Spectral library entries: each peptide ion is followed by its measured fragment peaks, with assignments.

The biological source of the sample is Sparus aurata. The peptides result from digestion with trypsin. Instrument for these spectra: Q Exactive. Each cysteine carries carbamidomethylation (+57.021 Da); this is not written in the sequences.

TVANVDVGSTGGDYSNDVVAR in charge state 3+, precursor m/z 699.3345
147.113	26	?
149.980	12	?
156.672	12	?
173.128	100	a2
175.119	15	y1
175.544	12	?
186.087	28	int(AN)
186.124	11	int(NV-CO)
196.442	12	?
201.123	35	b2
214.118	16	int(NV)
246.155	33	y2
282.878	15	?
336.486	12	?
345.224	28	y3
358.272	13	?
386.201	16	b4
400.183	15	int(ANVD)
405.316	12	?
428.214	13	int(NVDV)
444.291	41	y4
468.243	13	b5-NH3
559.318	22	y5
560.277	12	?
634.981	12	?
673.360	27	y6
694.429	13	?
706.660	12	?
760.392	88	y7
770.060	14	?
916.339	14	?
923.454	43	y8
1076.502	15	?
1090.964	13	?
1152.526	16	y11
1585.366	19	?
Confidence in the match: 0.99

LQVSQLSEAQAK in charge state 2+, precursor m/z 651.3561
101.071	9	immonium Q
102.055	2	immonium E
110.071	2	?
129.065	1	?
129.102	8	y1-H2O
130.086	4	y1-NH3
131.117	41	?
132.076	7	?
133.042	4	?
147.112	8	y1
175.118	2	?
183.112	3	?
187.070	2	?
187.107	2	int(VS)
187.143	1	?
197.127	2	?
198.086	1	int(SQ-H2O)
200.102	3	int(AQ)
200.138	7	y2-H2O
201.086	1	int(EA)
201.122	2	y2-NH3
208.096	7	?
211.107	1	?
212.102	2	?
214.154	6	a2
216.097	7	int(SQ)
217.081	2	int(SE)
218.149	8	y2
225.122	22	b2-NH3
228.133	5	int(QV)
230.112	1	?
242.148	100	b2
244.164	2	?
247.084	2	?
275.079	11	?
279.144	2	?
284.123	2	?
284.158	2	?
288.117	2	int(SEA)
296.195	2	?
297.154	8	int(QVS-H2O)
298.138	1	?
311.169	2	?
312.154	2	?
315.164	4	int(QVS)
324.191	1	b3-NH3
328.195	3	y3-H2O
329.180	8	y3-NH3
332.190	2	?
341.216	10	b3
346.206	7	y3
355.104	1	?
388.162	7	?
403.228	3	?
408.185	2	?
410.236	2	b4-H2O
417.243	15	y4
426.195	2	?
428.248	3	b4
428.728	1	y8-H2O++
457.742	2	?
469.203	2	?
487.213	2	?
521.268	2	?
526.249	1	?
527.243	2	?
528.277	1	y5-H2O
529.259	1	y5-NH3
539.241	2	?
539.281	2	b5-NH3
546.285	7	y5
585.806	6	y11-H2O++
598.280	2	?
615.307	5	y6-H2O
616.287	3	y6-NH3
626.312	1	?
633.316	25	y6
633.834	2	?
643.304	3	?
702.337	6	?
715.356	1	?
746.399	21	y7
801.406	6	?
815.374	2	?
817.432	1	?
840.377	2	?
843.417	2	?
856.448	2	y8-H2O
857.432	5	y8-NH3
874.457	7	y8
914.485	12	?
943.480	2	y9-H2O
944.469	3	y9-NH3
961.489	42	y9
1027.573	3	?
1042.547	2	y10-H2O
1043.538	4	y10-NH3
1060.556	40	y10
1074.506	1	?
1171.590	3	y11-NH3
Confidence in the match: 0.99

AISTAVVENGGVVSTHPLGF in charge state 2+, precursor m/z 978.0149
136.075	78	?
143.116	13	?
144.328	22	?
147.111	21	?
157.132	24	a2
160.297	13	?
169.132	14	?
171.075	19	?
173.090	22	?
175.117	39	?
183.147	50	?
185.127	28	b2
189.085	17	?
196.444	16	?
196.452	25	?
201.121	14	?
211.143	56	?
213.086	15	?
215.137	13	?
235.117	16	?
240.096	12	?
242.111	28	int(STA-H2O)
242.148	24	?
243.132	15	?
244.163	29	a3
251.148	14	?
260.122	13	int(STA)
268.164	14	int(PLG)
272.158	22	b3
282.887	30	?
312.154	15	?
313.149	13	?
340.184	63	?
341.179	19	?
348.116	13	?
350.216	15	?
353.178	27	?
355.195	15	b4-H2O
359.190	28	int(STAV)
366.125	13	?
381.207	12	?
408.220	14	?
412.215	26	?
416.250	13	a5
426.232	27	b5-H2O
430.227	27	?
433.242	37	y4
441.194	13	?
441.231	15	?
442.004	21	?
442.032	16	?
444.243	27	b5
498.264	14	y10-H2O++
513.310	23	?
525.300	16	b6-H2O
543.312	16	b6
552.289	20	?
567.312	14	?
570.299	25	y5
608.252	26	?
652.300	41	?
751.369	20	?
752.367	30	?
758.375	32	y7
765.392	14	?
785.825	37	?
844.380	31	?
850.438	28	?
857.444	24	y8
877.925	18	?
949.504	32	?
957.443	21	?
959.452	15	?
963.476	13	?
969.490	16	p-NH3++
980.470	16	?
996.539	100	?
1031.027	17	?
1064.539	18	?
1070.557	20	y11
1074.550	20	?
1109.615	22	?
1132.062	17	?
1151.560	60	?
1184.596	44	y12
1224.109	22	?
1246.677	31	?
1247.685	35	?
1282.115	14	?
1290.624	16	?
1295.627	14	y13-H2O
1313.640	53	y13
1314.638	55	y13 isotope
1337.639	22	?
1412.703	75	y14
1415.668	44	?
1436.876	15	?
1499.745	26	?
1544.702	25	?
1768.048	25	?
Confidence in the match: 0.99